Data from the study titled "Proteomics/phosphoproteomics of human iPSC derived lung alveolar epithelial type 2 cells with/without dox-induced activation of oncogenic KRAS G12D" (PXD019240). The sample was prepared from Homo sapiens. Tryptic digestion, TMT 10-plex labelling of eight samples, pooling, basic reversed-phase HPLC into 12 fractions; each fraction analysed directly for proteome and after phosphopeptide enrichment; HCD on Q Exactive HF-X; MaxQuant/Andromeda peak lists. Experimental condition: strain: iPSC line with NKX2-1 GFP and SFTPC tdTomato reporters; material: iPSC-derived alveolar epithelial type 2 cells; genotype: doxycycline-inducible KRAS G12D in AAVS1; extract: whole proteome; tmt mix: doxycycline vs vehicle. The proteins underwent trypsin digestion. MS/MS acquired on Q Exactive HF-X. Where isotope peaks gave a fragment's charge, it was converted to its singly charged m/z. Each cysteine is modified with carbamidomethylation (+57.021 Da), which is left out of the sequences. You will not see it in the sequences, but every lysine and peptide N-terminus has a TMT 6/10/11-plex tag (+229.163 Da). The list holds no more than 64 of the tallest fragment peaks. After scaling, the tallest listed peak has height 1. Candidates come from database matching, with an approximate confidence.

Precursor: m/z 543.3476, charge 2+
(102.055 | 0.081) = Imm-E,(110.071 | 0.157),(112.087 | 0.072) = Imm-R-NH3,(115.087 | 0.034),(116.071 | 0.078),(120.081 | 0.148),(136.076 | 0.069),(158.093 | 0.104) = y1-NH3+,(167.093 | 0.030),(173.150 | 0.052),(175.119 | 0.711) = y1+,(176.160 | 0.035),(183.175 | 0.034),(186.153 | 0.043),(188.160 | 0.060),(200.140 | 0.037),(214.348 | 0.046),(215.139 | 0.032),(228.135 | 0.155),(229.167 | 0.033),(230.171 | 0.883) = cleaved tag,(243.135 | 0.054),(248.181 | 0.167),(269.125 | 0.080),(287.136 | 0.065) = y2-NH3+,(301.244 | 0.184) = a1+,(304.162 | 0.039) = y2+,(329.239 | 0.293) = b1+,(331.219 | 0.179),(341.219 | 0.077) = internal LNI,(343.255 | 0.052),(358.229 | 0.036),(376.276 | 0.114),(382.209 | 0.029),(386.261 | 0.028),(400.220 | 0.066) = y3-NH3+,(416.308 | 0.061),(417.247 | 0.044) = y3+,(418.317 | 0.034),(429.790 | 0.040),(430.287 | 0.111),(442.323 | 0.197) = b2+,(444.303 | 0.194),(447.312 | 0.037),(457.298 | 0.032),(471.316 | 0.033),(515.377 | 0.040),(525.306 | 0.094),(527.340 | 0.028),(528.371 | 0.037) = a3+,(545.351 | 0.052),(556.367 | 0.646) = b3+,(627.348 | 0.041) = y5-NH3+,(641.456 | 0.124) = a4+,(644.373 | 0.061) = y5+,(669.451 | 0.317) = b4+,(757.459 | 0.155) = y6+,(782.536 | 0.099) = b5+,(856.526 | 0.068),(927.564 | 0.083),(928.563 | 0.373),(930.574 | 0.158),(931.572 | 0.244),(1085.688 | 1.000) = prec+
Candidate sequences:
1) VLNILER [80%]